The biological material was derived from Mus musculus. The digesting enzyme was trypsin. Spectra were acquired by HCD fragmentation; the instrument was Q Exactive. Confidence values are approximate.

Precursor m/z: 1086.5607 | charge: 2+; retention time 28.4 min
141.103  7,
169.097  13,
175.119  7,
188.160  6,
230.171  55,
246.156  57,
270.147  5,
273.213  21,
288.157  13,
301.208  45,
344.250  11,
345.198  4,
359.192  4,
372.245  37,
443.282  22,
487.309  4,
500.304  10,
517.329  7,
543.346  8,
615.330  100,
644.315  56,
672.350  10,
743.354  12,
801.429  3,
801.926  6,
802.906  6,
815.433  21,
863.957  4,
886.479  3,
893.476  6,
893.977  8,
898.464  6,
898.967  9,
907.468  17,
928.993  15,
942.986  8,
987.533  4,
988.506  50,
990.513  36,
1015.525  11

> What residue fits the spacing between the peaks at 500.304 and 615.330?
The difference is 115.026, which corresponds to aspartate (D), residue mass 115.027.

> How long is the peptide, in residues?
A total of 19 residues.

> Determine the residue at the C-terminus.
Threonine, i.e. T.

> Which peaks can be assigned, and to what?
288.16,y3 +PAT
359.19,y4 +A
301.21,b1 +(tmt)-A
372.25,b2 +A
443.28,b3 +A
500.30,b4 +G
615.33,b5 +D
672.35,b6 +G
815.43,b13 2+
863.96,b14 2+ +P
907.47,b15 2+ +S
942.99,b16 2+ +A
270.15,y3-H2O
898.46,b15-H2O 2+
898.97,b15-NH3 2+
273.21,a1
344.25,a2
141.10,int(AP-CO)
169.10,int(AP)
487.31,int(EK(tmt))
230.17,whole tag

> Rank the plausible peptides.
(tmt)-AAAGDGPSASEK(tmt)EPSAPAT [almost certain, 99%]